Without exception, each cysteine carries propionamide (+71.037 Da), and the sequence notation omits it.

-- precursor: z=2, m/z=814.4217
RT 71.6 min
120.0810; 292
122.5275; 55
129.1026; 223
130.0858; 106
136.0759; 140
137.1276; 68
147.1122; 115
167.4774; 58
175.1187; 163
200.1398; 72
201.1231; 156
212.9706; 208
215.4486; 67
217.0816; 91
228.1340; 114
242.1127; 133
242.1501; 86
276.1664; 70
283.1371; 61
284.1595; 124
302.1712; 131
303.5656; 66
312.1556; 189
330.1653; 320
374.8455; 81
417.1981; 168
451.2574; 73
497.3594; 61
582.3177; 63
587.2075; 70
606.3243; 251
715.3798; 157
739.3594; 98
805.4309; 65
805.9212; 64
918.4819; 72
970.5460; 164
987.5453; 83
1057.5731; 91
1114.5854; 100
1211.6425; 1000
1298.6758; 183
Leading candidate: [Formyl]-TSLSPGSGVVTYYLR
ID confidence: moderate, 80%
Runners-up: TS[Formyl]LSPGSGVVTYYLR [very weak, 5%]
Source protein: Cytoplasmic aconitate hydratase (ACO1, Q0VCU1) | Protein positions: 469-483 | Observed mass: 1626.829 Da
Fragment matches for the leading candidate:
  136.08 Imm-Y
  175.12 y1
  201.12 int(SL)
  217.08 b2
  242.11 int(SPG)
  302.17 a3
  312.16 b3-H2O
  330.17 b3
  417.20 b4
  606.32 y11(2+)
  715.38 y5
  970.55 y8
  1057.57 y9
  1114.59 y10
  1211.64 y11
  1298.68 y12

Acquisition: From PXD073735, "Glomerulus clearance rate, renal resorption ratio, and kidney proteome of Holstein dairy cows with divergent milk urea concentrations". Species of origin: Bos taurus. Experimental condition: strain: German Holstein; material: kidney cortex and medulla; medium: total mixed ration, 15% crude protein. Digested with trypsin. Source instrument: Q Exactive HF.